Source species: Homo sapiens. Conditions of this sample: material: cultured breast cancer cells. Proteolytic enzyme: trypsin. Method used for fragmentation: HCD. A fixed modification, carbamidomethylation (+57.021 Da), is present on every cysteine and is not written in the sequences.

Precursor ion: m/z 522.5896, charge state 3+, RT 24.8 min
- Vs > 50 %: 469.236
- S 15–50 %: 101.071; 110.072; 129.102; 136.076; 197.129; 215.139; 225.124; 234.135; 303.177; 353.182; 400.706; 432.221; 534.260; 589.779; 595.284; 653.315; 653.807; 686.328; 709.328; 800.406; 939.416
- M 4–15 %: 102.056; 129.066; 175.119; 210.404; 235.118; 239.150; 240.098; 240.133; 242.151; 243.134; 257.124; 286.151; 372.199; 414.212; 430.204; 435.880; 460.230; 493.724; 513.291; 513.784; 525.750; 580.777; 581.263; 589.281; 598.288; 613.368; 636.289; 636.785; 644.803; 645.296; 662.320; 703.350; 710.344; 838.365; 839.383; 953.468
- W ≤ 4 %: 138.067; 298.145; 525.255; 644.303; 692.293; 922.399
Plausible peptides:
  ELQQKTENYEQR, 0.99
Mods: none; Elemental formula: C65H104N20O25; Calculated monoisotopic mass: 1564.7481 Da; Precursor error: -0.8 ppm; Bonds covered: 10 of 11; Organism: Homo sapiens; Neutral mass: 1564.747 Da
Peak annotations:
y1	175.12
y2	303.18
y3	432.22
y4	595.28
y4++	298.15
y5	709.33
y6	838.37
y7	939.42
y8++	534.26
y9++	598.29
y10++	662.32
b2	243.13
y2-NH3	286.15
y3-H2O	414.21
y7-NH3	922.40
y8-H2O++	525.26
y8-NH3++	525.75
y9-H2O++	589.28
y9-NH3++	589.78
y10-H2O++	653.32
y10-NH3++	653.81
y11-NH3++	710.34
b2-H2O	225.12
b3-H2O	353.18
b8-H2O	953.47
a1	102.06
a2	215.14
int(LQ)	242.15
int(QQ)	257.12
imm(Q)	101.07
imm(Y)	136.08